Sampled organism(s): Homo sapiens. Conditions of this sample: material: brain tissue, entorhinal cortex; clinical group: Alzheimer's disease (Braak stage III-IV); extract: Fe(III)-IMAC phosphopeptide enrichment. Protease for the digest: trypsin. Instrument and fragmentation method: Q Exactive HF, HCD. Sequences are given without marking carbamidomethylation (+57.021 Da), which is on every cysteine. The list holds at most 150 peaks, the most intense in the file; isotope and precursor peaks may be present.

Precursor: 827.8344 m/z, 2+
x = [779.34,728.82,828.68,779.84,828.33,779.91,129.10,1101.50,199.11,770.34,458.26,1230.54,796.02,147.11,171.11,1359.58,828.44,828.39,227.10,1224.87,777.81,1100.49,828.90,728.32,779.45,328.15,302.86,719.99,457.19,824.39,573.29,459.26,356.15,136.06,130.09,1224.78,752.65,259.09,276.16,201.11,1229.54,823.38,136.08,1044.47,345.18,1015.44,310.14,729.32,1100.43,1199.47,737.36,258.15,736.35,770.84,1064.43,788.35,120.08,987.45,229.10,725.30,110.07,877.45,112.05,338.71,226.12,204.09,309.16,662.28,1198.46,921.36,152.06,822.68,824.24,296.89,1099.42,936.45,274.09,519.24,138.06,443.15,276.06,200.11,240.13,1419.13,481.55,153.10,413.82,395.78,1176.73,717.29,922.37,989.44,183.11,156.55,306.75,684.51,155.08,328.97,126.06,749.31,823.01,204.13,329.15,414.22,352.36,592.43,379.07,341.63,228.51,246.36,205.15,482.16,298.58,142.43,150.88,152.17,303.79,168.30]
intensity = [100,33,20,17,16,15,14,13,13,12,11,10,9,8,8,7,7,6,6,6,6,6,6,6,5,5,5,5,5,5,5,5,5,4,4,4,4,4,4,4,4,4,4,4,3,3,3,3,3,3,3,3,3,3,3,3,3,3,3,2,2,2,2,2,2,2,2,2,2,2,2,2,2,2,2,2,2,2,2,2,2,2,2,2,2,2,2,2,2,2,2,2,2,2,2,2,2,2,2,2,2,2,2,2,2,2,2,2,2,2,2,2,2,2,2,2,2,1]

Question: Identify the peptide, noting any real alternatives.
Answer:
1. TPEEGGYSYDIS[+79.9663]EK (almost certain)

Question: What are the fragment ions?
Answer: 129.10 = y1-18 | 130.09 = y1-17 | 136.08 = Y immonium | 147.11 = y1 | 171.11 = a2 | 199.11 = b2 | 200.11 = b2 isotope | 258.15 = y2-18 | 276.16 = y2 | 310.14 = b3-18 | 328.15 = b3 | 329.15 = b3 isotope | 345.18 = y3-98 | 356.15 = int(PEE) | 443.15 = y3 | 457.19 = b4 | 458.26 = y4-98 | 459.26 = y4-98 isotope | 573.29 = y5-98 | 728.32 = y13-98^2+ | 736.35 = y6-98 | 823.38 = y7-98 | 921.36 = y7 | 922.37 = y7 isotope | 1099.42 = b10 | 1100.49 = y10-98 | 1198.46 = y10 | 1199.47 = y10 isotope | 1229.54 = y11-98

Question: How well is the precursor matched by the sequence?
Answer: The calculated value is m/z 827.8296, and the resulting error is +5.7 ppm.

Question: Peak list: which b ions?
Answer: b2, b3, b4 and b10.